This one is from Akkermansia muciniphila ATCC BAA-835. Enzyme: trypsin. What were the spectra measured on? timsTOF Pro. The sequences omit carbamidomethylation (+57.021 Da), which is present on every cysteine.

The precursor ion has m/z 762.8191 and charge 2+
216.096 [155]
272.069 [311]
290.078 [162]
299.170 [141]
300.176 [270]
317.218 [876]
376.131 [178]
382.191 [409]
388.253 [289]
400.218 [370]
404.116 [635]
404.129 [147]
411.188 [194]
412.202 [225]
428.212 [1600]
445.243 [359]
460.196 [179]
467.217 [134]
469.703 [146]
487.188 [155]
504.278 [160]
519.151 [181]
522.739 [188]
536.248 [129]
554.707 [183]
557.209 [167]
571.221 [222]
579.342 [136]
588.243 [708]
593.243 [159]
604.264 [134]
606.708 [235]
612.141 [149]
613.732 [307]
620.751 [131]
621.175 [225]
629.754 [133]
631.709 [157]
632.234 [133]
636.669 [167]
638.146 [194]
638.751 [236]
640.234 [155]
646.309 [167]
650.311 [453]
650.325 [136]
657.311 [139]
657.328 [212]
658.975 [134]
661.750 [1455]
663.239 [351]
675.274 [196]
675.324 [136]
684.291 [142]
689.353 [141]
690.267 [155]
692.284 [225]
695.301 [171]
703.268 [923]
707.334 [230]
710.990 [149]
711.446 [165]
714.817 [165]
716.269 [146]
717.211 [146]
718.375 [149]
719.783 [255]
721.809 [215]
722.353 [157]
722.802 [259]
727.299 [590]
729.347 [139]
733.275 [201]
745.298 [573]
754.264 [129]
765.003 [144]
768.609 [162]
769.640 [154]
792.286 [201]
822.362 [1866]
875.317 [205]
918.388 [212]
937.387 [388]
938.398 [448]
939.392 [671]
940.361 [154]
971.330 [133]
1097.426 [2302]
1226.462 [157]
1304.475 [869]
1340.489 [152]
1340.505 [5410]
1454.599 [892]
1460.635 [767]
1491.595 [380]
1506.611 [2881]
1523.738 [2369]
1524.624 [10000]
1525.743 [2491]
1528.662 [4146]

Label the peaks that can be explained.
299.170 = b3+, 317.218 = y3+, 388.253 = y4+, 400.218 = a4+, 411.188 = b4-NH3+, 428.212 = b4+, 460.196 = y9-H2O++, 519.151 = int. NECN(+0.98), 571.221 = b5-NH3+, 588.243 = b5+, 613.732 = y11++, 650.311 = y6+, 661.750 = y12-H2O++, 675.274 = a6+, 695.301 = y13-CH4SO++, 703.268 = b6+, 727.299 = y13++, 822.362 = y8+, 875.317 = b8+, 937.387 = y9+, 938.398 = y9+ iso1, 1097.426 = y10+, 1226.462 = y11+, 1340.505 = y12+, 1524.624 = p+

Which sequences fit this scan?
ALNECN(+0.98)GDM(+15.99)DAAVK, probability 0.99

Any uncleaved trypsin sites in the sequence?
Missed cleavages: none.

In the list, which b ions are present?
b3, b4, b5, b6 and b8.

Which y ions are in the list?
y3, y4, y6, y8, y9, y10, y11, y12 and y13.

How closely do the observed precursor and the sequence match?
Referenced to the computed m/z of 762.8189, the error is +0.3 ppm.